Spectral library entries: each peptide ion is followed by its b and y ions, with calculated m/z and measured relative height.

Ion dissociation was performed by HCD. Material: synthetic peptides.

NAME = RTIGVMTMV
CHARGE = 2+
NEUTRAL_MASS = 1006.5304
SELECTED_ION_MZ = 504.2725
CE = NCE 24
mass	abundance	Ion
118.086	19.0	y1
249.127	33.0	y2
329.689	3.0	b6++
350.174	8.0	y3
380.213	29.0	b7++
445.733	2.0	b8++
481.215	7.0	y4
527.330	27.0	b5
658.370	38.0	b6
759.418	100.0	b7
890.459	49.0	b8
//

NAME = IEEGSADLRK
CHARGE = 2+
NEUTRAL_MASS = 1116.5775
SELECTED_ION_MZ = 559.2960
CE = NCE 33
mass	abundance	Ion
147.113	4.0	y1
243.134	77.0	b2
303.214	4.0	y2
345.201	2.0	y6++
372.177	8.0	b3
373.711	8.0	y7++
416.298	40.0	y3
438.233	27.0	y8++
502.754	30.0	y9++
531.325	10.0	y4
602.362	12.0	y5
689.394	14.0	y6
702.294	1.0	b7
746.416	53.0	y7
875.458	100.0	y8
971.479	2.0	b9
1004.501	30.0	y9
//

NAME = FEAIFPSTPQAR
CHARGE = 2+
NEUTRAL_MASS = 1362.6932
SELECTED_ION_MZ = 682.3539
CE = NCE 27
mass	abundance	Ion
277.118	21.0	b2
348.155	45.0	b3
378.704	7.0	y7++
452.238	10.0	y8++
461.239	15.0	b4
471.267	4.0	y4
572.315	2.0	y5
608.308	5.0	b5
659.347	4.0	y6
756.400	100.0	y7
903.468	61.0	y8
1016.552	10.0	y9
1087.589	11.0	y10
//